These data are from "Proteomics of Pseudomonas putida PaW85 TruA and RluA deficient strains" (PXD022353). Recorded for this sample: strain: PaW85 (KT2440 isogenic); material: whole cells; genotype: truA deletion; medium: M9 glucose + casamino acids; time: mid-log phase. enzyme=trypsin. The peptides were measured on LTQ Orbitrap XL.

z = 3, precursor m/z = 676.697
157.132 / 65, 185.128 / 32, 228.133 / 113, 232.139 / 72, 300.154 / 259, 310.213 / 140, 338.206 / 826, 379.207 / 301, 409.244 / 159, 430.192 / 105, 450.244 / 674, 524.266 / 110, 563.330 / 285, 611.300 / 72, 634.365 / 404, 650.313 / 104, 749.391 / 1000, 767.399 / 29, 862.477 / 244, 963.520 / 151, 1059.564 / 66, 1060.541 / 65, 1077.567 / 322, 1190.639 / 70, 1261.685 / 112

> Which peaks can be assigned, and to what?
- internal-LA-28, 157.132
- internal-LA, 185.128
- internal-LN, 228.133
- y2, 232.139
- internal-LAD, 300.154
- a3, 310.213
- b3, 338.206
- y3, 379.207
- b4, 409.244
- y4, 450.244
- b5, 524.266
- y5, 563.330
- b6, 611.300
- y6, 634.365
- b7-18, 650.313
- y7, 749.391
- b8, 767.399
- y8, 862.477
- y9, 963.520
- y10-18, 1059.564
- y10-17, 1060.541
- y10, 1077.567
- y11, 1190.639
- y12, 1261.685

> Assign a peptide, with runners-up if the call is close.
(pyro)-QLLADSGVALNTLDAIAFGR (secure)

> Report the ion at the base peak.
Assignment for m/z 749.391: y7, i.e. the last 7 residues (DAIAFGR), charge 1+.

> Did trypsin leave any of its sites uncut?
Zero missed sites.